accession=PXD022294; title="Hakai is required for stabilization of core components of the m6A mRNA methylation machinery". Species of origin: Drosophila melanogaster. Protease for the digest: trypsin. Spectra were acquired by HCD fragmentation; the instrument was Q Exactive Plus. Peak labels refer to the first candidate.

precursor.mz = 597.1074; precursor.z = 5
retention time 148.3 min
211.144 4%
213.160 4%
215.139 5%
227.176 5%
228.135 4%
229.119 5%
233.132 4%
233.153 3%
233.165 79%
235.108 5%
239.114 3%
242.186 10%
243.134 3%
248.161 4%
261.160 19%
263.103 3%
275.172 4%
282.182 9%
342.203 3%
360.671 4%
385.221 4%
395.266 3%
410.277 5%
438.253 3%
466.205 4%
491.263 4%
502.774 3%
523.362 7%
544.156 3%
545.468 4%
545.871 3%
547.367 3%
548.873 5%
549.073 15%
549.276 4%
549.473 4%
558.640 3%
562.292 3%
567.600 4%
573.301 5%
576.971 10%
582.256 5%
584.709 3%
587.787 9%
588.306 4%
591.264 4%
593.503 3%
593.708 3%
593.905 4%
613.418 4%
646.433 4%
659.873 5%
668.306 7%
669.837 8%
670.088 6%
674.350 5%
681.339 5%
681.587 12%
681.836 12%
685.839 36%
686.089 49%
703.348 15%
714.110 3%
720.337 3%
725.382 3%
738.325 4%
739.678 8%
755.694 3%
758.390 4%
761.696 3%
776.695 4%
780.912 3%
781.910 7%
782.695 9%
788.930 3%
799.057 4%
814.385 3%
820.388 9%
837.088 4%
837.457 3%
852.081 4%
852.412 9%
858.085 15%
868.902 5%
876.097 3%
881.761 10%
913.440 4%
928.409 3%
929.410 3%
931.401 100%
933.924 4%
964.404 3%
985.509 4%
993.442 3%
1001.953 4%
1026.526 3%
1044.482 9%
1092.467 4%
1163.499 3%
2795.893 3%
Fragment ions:
248.161	y2 +TK
385.221	y3 +H
573.301	y5 +TS
720.337	y6 +M[+15.9949]
360.671	y6 2+
964.404	y8 +ED
1092.467	y9 +Q
1163.499	y10 +A
582.256	y10 2+
868.902	y15 2+
1001.953	y17 2+ +HE
668.306	y17 3+
739.678	y19 3+ +TI
782.695	y20 3+ +E
820.388	y21 3+ +L
858.085	y22 3+ +L
881.761	y23 3+ +A
548.873	y24 5+ +P
242.186	b2 +KI
410.277	b4 +PA
523.362	b5 +L
993.442	y17-NH3 2+
837.457	b15-NH3 2+
593.503	parent-H2O 5+
593.708	parent-NH3 5+
549.073	y24 5+ isotope
549.276	y24 5+ 2nd isotope
549.473	y24 5+ 3rd isotope
593.905	parent-NH3 5+ isotope
Peptide: KIPALLETIHESMLNKAQEDM[+15.9949]TSHTK
Chance of being right: 99%
Calculated mass: 2980.4998 Da
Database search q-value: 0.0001
Measured neutral mass: 2980.501 Da
Order not shown by the fragments: K1-I2, T8-I9, H10-E11, S12-K16, E19-D20, T22-S23, T25-K26